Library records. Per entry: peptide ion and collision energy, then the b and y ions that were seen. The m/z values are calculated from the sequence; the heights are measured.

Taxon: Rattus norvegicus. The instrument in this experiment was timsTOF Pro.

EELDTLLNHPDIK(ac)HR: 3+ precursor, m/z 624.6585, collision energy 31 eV
259.092 (29) "b2"
372.177 (29) "b3"
404.227 (26) "y6++"
472.757 (30) "y7++"
482.283 (30) "y3"
529.778 (100) "y8++"
586.320 (73) "y9++"
588.251 (20) "b5"
595.367 (21) "y4"
639.304 (8) "b11++"
642.862 (65) "y10++"
693.386 (57) "y11++"
710.394 (36) "y5"
750.900 (97) "y12++"
807.442 (79) "y13++"
807.447 (93) "y6"
814.419 (28) "b7"
871.963 (23) "y14++"
944.506 (24) "y7"
1058.549 (29) "y8"
1171.633 (22) "y9"

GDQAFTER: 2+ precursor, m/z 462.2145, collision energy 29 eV
304.162 (24) "y2"
405.209 (31) "y3"
519.220 (28) "b5"
552.278 (100) "y4"
623.315 (45) "y5"
751.373 (19) "y6"

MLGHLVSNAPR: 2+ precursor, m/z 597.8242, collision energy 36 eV
439.212 (59) "b4"
457.252 (74) "y4"
544.284 (59) "y5"
552.296 (42) "b5"
643.352 (100) "y6"
756.436 (58) "y7"
893.495 (37) "y8"
950.517 (20) "y9"

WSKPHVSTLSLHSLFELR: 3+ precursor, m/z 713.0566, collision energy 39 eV
288.203 (39) "y2"
417.246 (37) "y3"
451.248 (45) "y7++"
507.790 (60) "y8++"
564.314 (14) "y4"
677.398 (36) "y5"
735.394 (21) "b6"
764.430 (100) "y6"
860.962 (42) "b15++"
901.489 (41) "y7"
923.473 (23) "b8"
1014.573 (26) "y8"
1101.605 (23) "y9"

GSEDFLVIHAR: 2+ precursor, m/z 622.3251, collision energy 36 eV
246.156 (74) "y2"
383.215 (39) "y3"
389.130 (53) "b4"
496.299 (100) "y4"
536.199 (17) "b5"
595.367 (62) "y5"
649.283 (41) "b6"
708.452 (79) "y6"
748.351 (42) "b7"
855.520 (57) "y7"
970.547 (30) "y8"
998.494 (33) "b9"
1099.589 (42) "y9"

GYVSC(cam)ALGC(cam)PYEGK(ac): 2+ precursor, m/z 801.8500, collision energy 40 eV
246.145 (70) "y2"
320.160 (55) "b3"
375.187 (44) "y3"
538.251 (34) "y4"
635.304 (100) "y5"
638.260 (16) "b6"
751.344 (30) "b7"
795.334 (45) "y6"
808.366 (27) "b8"
852.356 (5) "y7"
965.440 (60) "y8"
968.396 (34) "b9"
1036.477 (31) "y9"
1065.449 (24) "b10"
1196.507 (11) "y10"
1228.513 (6) "b11"
1283.539 (44) "y11"
1357.555 (40) "b12"

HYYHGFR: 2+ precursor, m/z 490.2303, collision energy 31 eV
301.130 (30) "b2"
379.209 (25) "y3"
464.193 (24) "b3"
516.268 (21) "y4"
658.273 (18) "b5"
679.331 (94) "y5"
805.342 (20) "b6"
842.394 (100) "y6"

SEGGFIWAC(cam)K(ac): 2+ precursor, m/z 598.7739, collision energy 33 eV
189.123 (32) "y1"
331.125 (42) "b4"
349.154 (57) "y2"
420.191 (37) "y3"
478.193 (62) "b5"
591.277 (28) "b6"
606.270 (100) "y4"
719.354 (18) "y5"
777.357 (30) "b7"
848.394 (29) "b8"
866.423 (22) "y6"
923.444 (20) "y7"
980.466 (32) "y8"

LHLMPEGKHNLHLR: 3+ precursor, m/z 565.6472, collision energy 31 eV
251.150 (83) "b2"
395.228 (99) "y6++"
487.786 (82) "y8++"
495.275 (76) "b4"
538.346 (47) "y4"
600.833 (100) "y10++"
652.389 (52) "y5"
666.354 (44) "y11++"
722.896 (91) "y12++"
778.392 (23) "b7"
789.448 (34) "y6"
906.487 (91) "b8"
974.564 (45) "y8"
1200.660 (9) "y10"

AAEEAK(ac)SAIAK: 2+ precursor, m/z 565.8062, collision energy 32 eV
218.150 (31) "y2"
272.124 (40) "b3"
331.234 (43) "y3"
401.167 (42) "b4"
402.271 (32) "y4"
472.204 (18) "b5"
489.303 (39) "y5"
642.309 (23) "b6"
659.409 (45) "y6"
729.341 (4) "b7"
730.446 (100) "y7"
800.378 (4) "b8"
859.488 (38) "y8"
988.531 (53) "y9"
1059.568 (21) "y10"

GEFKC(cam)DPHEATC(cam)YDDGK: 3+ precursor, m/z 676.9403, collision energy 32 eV
462.235 (11) "b4"
486.206 (21) "b8++"
550.727 (11) "b9++"
586.245 (23) "b10++"
597.251 (10) "y5"
622.265 (4) "b5"
646.764 (100) "y11++"
716.785 (30) "b12++"
737.292 (59) "b6"
757.282 (15) "y6"
784.293 (10) "y13++"
834.345 (22) "b7"
848.341 (16) "y14++"
858.330 (11) "y7"
913.343 (18) "b15++"
921.875 (26) "y15++"
929.367 (17) "y8"
1058.410 (32) "y9"
1195.468 (12) "y10"
1292.521 (14) "y11"

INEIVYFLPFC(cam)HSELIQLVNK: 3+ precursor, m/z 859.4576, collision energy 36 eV
228.134 (100) "b2"
357.177 (91) "b3"
470.261 (88) "b4"
569.329 (37) "b5"
732.393 (60) "b6"
792.914 (52) "y13++"
879.461 (32) "b7"
992.545 (39) "b8"
1004.522 (63) "y16++"
1054.056 (61) "y17++"
1175.119 (32) "y19++"
1180.668 (32) "y10"

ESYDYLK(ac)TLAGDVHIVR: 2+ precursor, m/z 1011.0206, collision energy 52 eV
274.187 (60) "y2"
380.145 (23) "b3"
387.271 (99) "y3"
495.172 (79) "b4"
524.330 (74) "y4"
623.399 (57) "y5"
658.235 (71) "b5"
738.426 (33) "y6"
771.320 (51) "b6"
795.447 (100) "y7"
866.484 (29) "y8"
941.425 (71) "b7"
979.568 (39) "y9"
1042.473 (55) "b8"
1080.616 (51) "y10"
1155.557 (26) "b9"
1226.594 (19) "b10"
1250.722 (31) "y11"
1641.896 (29) "y14"